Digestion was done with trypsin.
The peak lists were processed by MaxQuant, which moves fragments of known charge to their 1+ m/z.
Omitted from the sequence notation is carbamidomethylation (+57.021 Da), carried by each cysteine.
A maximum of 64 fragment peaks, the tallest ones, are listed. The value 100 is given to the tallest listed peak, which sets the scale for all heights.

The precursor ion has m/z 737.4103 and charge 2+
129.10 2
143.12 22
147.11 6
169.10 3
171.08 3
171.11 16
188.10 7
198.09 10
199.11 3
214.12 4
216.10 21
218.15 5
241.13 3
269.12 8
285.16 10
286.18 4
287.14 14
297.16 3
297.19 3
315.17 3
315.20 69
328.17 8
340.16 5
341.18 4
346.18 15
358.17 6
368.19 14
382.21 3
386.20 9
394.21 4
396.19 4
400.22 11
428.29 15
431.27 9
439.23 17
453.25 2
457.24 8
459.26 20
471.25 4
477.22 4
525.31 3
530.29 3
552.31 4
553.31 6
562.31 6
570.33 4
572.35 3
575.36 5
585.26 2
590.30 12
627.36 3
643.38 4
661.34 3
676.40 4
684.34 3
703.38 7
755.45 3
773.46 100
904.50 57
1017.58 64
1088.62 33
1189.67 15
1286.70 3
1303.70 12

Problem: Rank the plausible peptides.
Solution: {"AVNTALMPTFLPAK": 0.99}

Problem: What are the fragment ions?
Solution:
m/z 773.46: y7+
m/z 315.20: y3+
m/z 1017.58: y9+
m/z 904.50: y8+
m/z 1088.62: y10+
m/z 143.12: a2+
m/z 216.10: int. NT
m/z 459.26: int. PTFL
m/z 439.23: b5-H2O+
m/z 171.11: b2+
m/z 428.29: y4+
m/z 346.18: int. PTF
m/z 1189.67: y11+
m/z 368.19: b4-H2O+
m/z 287.14: int. NTA
m/z 1303.70: y12+
m/z 400.22: int. NTAL
m/z 285.16: b3+
m/z 198.09: int. NT-H2O
m/z 386.20: b4+
m/z 269.12: int. NTA-H2O
m/z 328.17: int. PTF-H2O
m/z 457.24: b5+
m/z 188.10: int. NT-CO
m/z 147.11: y1+
m/z 575.36: y5+
m/z 218.15: y2+
m/z 477.22: int. MPTF
m/z 570.33: b6+
m/z 676.40: y6+
m/z 552.31: b6-H2O+
m/z 286.18: int. TAL
m/z 214.12: int. VN
m/z 315.17: int. VNT
m/z 297.16: int. VNT-H2O
m/z 297.19: y3-H2O+
m/z 199.11: int. PT
m/z 169.10: int. PA
m/z 684.34: b7-NH3+
m/z 755.45: y7-H2O+
m/z 129.10: y1-H2O+

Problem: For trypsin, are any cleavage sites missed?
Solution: Zero.

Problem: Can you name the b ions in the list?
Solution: b2, b3, b4, b5 and b6.